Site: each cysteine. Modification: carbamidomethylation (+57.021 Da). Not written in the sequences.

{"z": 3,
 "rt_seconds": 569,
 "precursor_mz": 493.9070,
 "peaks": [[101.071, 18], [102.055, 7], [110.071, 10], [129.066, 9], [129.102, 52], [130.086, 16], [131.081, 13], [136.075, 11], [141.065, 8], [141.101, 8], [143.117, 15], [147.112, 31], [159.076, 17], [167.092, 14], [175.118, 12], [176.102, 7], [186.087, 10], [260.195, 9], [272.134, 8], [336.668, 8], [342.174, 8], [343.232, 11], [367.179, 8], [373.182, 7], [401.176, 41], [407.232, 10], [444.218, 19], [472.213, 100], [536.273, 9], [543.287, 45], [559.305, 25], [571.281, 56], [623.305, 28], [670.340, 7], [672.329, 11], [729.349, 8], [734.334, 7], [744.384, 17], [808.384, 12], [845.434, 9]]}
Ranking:
- RDEAVTGQSEM(+15.99)LK 99%
PTMs: oxidation on M11 | Chemical formula: C59H102N18O24S | Calculated mass: 1478.7035 Da | Error: -2.9 ppm | Matched intensity: 86% | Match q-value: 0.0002 | Measured neutral mass: 1478.699 Da | Stretches of unproven order: R1-D2
Peaks accounted for: [(101.071, "imm Q"), (102.055, "imm E"), (129.102, "y1-H2O"), (130.086, "y1-NH3"), (131.081, "internal TG-CO"), (141.065, "internal TG-H2O"), (147.112, "y1"), (159.076, "internal TG"), (186.087, "internal GQ"), (260.195, "y2"), (272.134, "b2"), (336.668, "b6^2+"), (343.232, "y3-CH4SO"), (367.179, "y6-H2O^2+"), (373.182, "a3"), (401.176, "b3"), (407.232, "y3"), (444.218, "a4"), (472.213, "b4"), (536.273, "y4"), (543.287, "a5"), (559.305, "y5-CH4SO"), (571.281, "b5"), (623.305, "y5"), (672.329, "b6"), (729.349, "b7"), (734.334, "y6-NH3"), (744.384, "y7-CH4SO"), (808.384, "y7"), (845.434, "y8-CH4SO")]

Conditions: The digest was prepared with trypsin. Fragment spectra were generated by HCD and measured on Q Exactive HF.